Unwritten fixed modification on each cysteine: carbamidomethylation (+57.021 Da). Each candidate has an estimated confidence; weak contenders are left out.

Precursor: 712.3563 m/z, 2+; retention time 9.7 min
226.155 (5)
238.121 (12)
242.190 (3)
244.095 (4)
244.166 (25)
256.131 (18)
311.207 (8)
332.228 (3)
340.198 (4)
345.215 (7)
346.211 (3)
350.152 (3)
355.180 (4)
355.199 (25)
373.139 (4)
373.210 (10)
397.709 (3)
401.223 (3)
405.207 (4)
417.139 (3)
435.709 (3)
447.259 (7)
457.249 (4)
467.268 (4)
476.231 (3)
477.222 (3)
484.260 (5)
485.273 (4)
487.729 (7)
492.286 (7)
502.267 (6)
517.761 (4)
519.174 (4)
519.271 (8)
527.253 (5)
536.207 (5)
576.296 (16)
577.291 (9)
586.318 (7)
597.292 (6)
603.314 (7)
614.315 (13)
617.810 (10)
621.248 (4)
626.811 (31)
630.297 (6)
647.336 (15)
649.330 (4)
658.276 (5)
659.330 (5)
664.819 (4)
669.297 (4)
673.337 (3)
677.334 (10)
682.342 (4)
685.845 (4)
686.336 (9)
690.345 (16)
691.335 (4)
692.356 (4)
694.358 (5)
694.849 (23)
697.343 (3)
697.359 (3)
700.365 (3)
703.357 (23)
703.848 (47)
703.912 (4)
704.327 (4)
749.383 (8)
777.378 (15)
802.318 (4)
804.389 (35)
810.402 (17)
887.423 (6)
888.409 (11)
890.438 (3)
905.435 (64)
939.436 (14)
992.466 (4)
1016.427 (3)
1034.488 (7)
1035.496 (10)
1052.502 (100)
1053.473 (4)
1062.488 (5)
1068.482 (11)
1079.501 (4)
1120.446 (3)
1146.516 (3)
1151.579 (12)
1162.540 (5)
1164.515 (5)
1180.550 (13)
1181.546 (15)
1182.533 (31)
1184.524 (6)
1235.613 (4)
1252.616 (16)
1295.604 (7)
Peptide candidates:
1. KLNEEYQSSTPK: very strong, 99%
Precursor mass error: -0.7 ppm
Bond coverage: 10 of 11
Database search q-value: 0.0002
Residues the ladder does not order: P11-K12
Fragment assignments:
244.17  y2 +PK
345.22  y3 +T
519.27  y5 +SS
647.34  y6 +Q
810.40  y7 +Y
939.44  y8 +E
1068.48  y9 +E
1182.53  y10 +N
1295.60  y11 +L
242.19  b2 +KL
485.27  b4 +NE
614.32  b5 +E
777.38  b6 +Y
905.44  b7 +Q
992.47  b8 +S
1079.50  b9 +S
1180.55  b10 +T
226.16  y2-H2O
1164.52  y10-H2O
467.27  b4-H2O
597.29  b5-NH3
887.42  b7-H2O
888.41  b7-NH3
487.73  b8-H2O++
1062.49  b9-NH3
1162.54  b10-H2O
586.32  a5
749.38  a6
703.36  prec-H2O++
703.85  prec-NH3++
1181.55  b10 13C

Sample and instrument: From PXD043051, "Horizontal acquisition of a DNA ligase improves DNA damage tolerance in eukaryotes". Taxonomy: Adineta vaga. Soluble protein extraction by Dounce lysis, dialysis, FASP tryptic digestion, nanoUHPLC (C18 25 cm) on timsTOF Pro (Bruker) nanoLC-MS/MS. Experimental condition: material: whole animal soluble protein extract. The enzyme used for digestion was trypsin. For these measurements the instrument was timsTOF Pro.